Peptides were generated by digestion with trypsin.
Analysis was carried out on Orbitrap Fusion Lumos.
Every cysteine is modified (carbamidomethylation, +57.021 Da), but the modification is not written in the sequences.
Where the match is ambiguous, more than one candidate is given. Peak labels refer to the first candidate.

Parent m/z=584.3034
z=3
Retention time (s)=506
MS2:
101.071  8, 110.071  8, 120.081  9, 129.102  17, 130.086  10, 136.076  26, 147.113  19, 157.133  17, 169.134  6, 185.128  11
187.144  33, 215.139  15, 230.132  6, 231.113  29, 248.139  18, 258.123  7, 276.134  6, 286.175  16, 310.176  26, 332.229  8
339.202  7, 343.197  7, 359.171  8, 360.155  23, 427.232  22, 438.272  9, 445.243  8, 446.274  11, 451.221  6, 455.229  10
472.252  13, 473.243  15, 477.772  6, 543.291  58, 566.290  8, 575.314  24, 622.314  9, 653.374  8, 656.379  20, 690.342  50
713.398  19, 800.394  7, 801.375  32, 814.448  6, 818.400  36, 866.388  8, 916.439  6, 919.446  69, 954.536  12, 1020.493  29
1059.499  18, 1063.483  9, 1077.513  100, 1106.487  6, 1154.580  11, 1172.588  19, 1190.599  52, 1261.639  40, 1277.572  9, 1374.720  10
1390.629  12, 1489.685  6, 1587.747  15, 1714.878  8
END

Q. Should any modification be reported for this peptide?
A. Negative.

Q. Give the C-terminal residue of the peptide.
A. Lysine, K.

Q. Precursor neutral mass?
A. That works out to 1749.888 Da: (m/z − 1.00728) × 3.

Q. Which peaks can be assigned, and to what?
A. 147.113 -> y1 +K, 332.229 -> y3 +GK, 446.274 -> y4 +N, 575.314 -> y5 +E, 690.342 -> y6 +D, 818.400 -> y7 +Q, 919.446 -> y8 +T, 1020.493 -> y9 +T, 1077.513 -> y10 +G, 1190.599 -> y11 +L, 1261.639 -> y12 +A, 1374.720 -> y13 +L, 276.134 -> b2 +QF, 129.102 -> y1-H2O, 130.086 -> y1-NH3, 800.394 -> y7-H2O, 801.375 -> y7-NH3, 451.221 -> y8-H2O(2+), 1059.499 -> y10-H2O, 1172.588 -> y11-H2O, 622.314 -> y12-H2O(2+), 258.123 -> b2-H2O, 359.171 -> b3-H2O, 360.155 -> b3-NH3, 472.252 -> b4-H2O, 473.243 -> b4-NH3, 543.291 -> b5-H2O, 656.379 -> b6-H2O, 713.398 -> b7-H2O, 814.448 -> b8-H2O, 101.071 -> a1, 248.139 -> a2, 157.133 -> internal LA-CO, 185.128 -> internal LA, 187.144 -> internal TL-CO, 215.139 -> internal TL, 286.175 -> internal TLA, 343.197 -> internal ALGT, 120.081 -> imm. F

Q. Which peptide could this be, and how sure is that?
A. QFTLALGTTQDENGKK - 0.99

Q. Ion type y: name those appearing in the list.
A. y1, y3, y4, y5, y6, y7, y8, y9, y10, y11, y12 and y13.

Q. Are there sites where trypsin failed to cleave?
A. 1 missed, following K15.

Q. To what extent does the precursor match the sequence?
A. theoretical_mz=584.3039; error=-0.8 ppm.

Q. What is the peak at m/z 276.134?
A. m/z 276.134, ion b2, the first 2 residues (QF), charge 1+.